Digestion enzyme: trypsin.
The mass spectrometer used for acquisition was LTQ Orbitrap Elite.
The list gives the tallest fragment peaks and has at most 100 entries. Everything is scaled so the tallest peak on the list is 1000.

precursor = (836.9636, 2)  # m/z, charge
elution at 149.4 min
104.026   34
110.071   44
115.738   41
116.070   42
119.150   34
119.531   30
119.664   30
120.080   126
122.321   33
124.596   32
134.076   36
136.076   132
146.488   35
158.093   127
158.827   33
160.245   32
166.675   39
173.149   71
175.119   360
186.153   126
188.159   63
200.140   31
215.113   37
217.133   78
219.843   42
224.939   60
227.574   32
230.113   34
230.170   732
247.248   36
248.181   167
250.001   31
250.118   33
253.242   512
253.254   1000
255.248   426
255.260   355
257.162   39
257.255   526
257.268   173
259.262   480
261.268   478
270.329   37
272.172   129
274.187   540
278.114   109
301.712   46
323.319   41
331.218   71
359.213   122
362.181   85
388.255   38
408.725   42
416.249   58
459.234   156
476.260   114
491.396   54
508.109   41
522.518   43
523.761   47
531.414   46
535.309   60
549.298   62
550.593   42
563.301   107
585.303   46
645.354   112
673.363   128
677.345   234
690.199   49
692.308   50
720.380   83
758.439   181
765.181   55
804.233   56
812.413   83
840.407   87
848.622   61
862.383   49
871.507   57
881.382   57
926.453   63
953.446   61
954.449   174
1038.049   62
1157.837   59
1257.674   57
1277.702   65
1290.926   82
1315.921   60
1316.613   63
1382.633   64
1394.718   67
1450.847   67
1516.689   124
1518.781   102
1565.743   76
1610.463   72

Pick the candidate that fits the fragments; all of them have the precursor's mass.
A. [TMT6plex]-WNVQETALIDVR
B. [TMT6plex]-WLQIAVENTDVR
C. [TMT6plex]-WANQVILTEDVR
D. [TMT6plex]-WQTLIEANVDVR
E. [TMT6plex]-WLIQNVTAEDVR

D

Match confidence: secure, 99%
Ion assignments: y1-NH3 158.093, y1 175.119, cleaved tag 230.170, y2-NH3 257.162, y2 274.187, a1 388.255, b1 416.249, y5-NH3 585.303, b3 645.354, y6 673.363, b4 758.439, y11 1257.674